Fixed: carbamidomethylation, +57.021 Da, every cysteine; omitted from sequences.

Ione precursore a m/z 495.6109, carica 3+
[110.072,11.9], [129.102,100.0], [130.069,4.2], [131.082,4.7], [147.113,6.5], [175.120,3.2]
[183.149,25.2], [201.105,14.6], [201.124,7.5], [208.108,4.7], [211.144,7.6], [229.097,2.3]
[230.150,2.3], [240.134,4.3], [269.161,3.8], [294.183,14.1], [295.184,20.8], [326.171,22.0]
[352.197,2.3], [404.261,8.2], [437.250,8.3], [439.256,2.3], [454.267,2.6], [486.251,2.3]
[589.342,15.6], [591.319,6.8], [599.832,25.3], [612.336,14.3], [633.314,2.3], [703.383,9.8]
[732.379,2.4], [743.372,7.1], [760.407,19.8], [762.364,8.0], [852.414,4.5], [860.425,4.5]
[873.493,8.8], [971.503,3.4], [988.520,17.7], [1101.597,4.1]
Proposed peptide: GTKPIDLGNGQTRK
Estimated probability: 99%
Calculated mass: 1483.8107 Da | Bonds covered: 9 of 13 | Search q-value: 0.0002 | From protein: Fumarylacetoacetase (FAH, P16930) | Protein positions: 369-382 | Protein's organism: Homo sapiens | Precursor neutral mass: 1483.811 Da | Residues whose order the peaks leave open: G1-K3, G10-Q11, T12-R13
Marked peaks:
[110.072,11.9] = ?, [129.102,100.0] = y1-H2O, [130.069,4.2] = ?, [131.082,4.7] = a2, [147.113,6.5] = y1, [175.120,3.2] = ?
[183.149,25.2] = ?, [201.105,14.6] = ?, [201.124,7.5] = ?, [208.108,4.7] = ?, [211.144,7.6] = ?, [229.097,2.3] = ?
[230.150,2.3] = ?, [240.134,4.3] = ?, [269.161,3.8] = b3-H2O, [294.183,14.1] = ?, [295.184,20.8] = ?, [326.171,22.0] = int PID
[352.197,2.3] = y6 2+, [404.261,8.2] = y3, [437.250,8.3] = y8 2+, [439.256,2.3] = int PIDL, [454.267,2.6] = int KPID, [486.251,2.3] = y9-NH3 2+
[589.342,15.6] = y5, [591.319,6.8] = y11-NH3 2+, [599.832,25.3] = y11 2+, [612.336,14.3] = b6, [633.314,2.3] = ?, [703.383,9.8] = y6
[732.379,2.4] = ?, [743.372,7.1] = ?, [760.407,19.8] = y7, [762.364,8.0] = ?, [852.414,4.5] = ?, [860.425,4.5] = ?
[873.493,8.8] = y8, [971.503,3.4] = ?, [988.520,17.7] = y9, [1101.597,4.1] = y10

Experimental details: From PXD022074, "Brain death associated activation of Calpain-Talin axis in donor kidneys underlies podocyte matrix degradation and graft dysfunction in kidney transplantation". Sample origin: Homo sapiens. Recorded for this sample: run type: fraction series; material: kidney cortex biopsy, pooled; fraction: gel slice 15. The protease used was trypsin. Instrument = Q Exactive HF.